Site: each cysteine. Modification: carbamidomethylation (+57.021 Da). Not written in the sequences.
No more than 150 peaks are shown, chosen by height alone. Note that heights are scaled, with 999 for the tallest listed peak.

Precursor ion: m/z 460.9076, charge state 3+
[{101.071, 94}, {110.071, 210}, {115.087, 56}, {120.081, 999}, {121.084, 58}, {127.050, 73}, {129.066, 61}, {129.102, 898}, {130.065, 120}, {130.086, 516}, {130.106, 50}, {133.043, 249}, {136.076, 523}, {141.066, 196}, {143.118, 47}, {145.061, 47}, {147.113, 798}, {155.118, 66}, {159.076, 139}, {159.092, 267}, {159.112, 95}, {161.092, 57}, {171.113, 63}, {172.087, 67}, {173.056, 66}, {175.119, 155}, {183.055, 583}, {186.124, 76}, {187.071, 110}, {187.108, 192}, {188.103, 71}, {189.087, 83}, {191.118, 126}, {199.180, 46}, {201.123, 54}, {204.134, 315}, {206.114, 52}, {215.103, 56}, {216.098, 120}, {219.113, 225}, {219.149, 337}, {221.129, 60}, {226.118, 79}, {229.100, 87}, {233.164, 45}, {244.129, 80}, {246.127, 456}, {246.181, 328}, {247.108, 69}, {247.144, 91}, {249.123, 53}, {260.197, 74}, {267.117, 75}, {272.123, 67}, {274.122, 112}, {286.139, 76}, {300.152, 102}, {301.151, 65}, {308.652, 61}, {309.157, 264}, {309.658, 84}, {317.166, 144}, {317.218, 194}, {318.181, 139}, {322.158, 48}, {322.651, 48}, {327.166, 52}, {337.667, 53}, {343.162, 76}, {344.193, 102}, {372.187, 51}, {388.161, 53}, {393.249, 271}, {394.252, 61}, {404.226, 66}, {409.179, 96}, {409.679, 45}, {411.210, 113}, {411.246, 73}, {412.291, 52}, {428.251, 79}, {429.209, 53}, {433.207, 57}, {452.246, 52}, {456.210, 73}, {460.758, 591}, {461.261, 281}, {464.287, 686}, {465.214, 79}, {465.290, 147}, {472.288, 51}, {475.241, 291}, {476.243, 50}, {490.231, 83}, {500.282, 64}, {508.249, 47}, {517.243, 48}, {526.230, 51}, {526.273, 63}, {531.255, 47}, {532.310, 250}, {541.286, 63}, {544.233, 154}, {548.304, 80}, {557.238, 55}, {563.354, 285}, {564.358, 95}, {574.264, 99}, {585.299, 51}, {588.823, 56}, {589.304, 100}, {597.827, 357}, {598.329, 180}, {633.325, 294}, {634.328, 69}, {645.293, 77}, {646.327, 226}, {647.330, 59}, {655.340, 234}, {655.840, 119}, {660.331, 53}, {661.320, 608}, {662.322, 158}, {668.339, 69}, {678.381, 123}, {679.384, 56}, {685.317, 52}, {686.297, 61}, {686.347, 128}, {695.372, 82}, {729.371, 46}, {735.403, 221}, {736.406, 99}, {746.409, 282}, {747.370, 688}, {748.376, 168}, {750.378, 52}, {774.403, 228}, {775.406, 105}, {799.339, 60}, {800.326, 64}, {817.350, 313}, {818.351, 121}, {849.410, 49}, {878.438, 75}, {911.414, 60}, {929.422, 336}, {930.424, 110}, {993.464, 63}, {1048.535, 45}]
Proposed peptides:
#1 ADLRETYSQLGK 99%
Mods: none; Calculated mass: 1379.7045 Da; Precursor mass error: -2.5 ppm; Bond coverage: 9 of 11; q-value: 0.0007; Source protein: Myosin regulatory light chain 2, atrial isoform (MYL7, Q01449); Residues: 55-66; Organism: Homo sapiens
Matched peaks:
| m/z | ion |
|---|---|
| 147.113 | y1 |
| 204.134 | y2 |
| 317.218 | y3 |
| 159.112 | y3 2+ |
| 532.310 | y5 |
| 695.372 | y6 |
| 541.286 | y9 2+ |
| 597.827 | y10 2+ |
| 655.340 | y11 2+ |
| 187.071 | b2 |
| 300.152 | b3 |
| 585.299 | b5 |
| 686.347 | b6 |
| 849.410 | b7 |
| 129.102 | y1-H2O |
| 130.086 | y1-NH3 |
| 186.124 | y2-H2O |
| 187.108 | y2-NH3 |
| 428.251 | y4-NH3 |
| 588.823 | y10-H2O 2+ |
| 668.339 | b6-H2O |
| 159.076 | a2 |
| 500.282 | internal-LRET |
| 101.071 | immonium Q |
| 136.076 | immonium Y |
| 130.106 | y1-H2O isotope |
| 598.329 | y10 2+ isotope |
| 655.840 | y11 2+ isotope |

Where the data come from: This one is from Homo sapiens. Sample details: material: right atrium biopsy; clinical group: mitral valve regurgitation; fraction: 6. Proteins were digested with trypsin. Note that the data were acquired on Q Exactive with HCD fragmentation.